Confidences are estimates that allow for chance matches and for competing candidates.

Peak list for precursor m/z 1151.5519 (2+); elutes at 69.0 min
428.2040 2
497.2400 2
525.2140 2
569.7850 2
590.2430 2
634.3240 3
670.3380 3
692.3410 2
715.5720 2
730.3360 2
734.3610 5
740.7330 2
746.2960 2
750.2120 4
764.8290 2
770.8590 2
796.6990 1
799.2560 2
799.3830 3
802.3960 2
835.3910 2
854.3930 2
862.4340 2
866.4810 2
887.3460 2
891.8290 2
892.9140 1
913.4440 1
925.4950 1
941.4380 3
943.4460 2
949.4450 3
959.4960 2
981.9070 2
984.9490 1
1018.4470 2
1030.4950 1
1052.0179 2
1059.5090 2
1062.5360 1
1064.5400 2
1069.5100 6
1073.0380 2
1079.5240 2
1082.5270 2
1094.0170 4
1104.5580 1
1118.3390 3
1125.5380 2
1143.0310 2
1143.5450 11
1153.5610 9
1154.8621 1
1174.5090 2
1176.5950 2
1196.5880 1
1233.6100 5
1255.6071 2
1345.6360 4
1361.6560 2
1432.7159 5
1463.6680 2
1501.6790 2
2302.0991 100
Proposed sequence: ALENELEAAQGNLSQTTQEQK
Est. probability: 99%
Next best: none in contention
Monoisotopic mass: 2301.1084 Da | Precursor mass error: -8.3 ppm | Intensity explained: 55% | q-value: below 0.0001 | Source protein: Cingulin-like protein 1 (CGNL1, Q0VF96) | Observed mass: 2301.089 Da | Order taken from the database: A1-L2, E3-L6, T16-K21
What each peak is: 670.3380 b6; 734.3610 y6; 799.3830 b7; 862.4340 y7; 949.4450 y8; 1059.5090 y19++; 1062.5360 y9; 1069.5100 b10; 1143.0310 prec-NH3++; 1176.5950 y10; 1233.6100 y11; 1361.6560 y12; 1432.7159 y13; 2302.0991 prec

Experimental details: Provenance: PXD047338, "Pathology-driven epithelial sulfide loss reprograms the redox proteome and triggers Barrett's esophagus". organism=Homo sapiens. The sample: material: esophageal biopsy. Digested with trypsin. Source instrument: timsTOF Pro 2.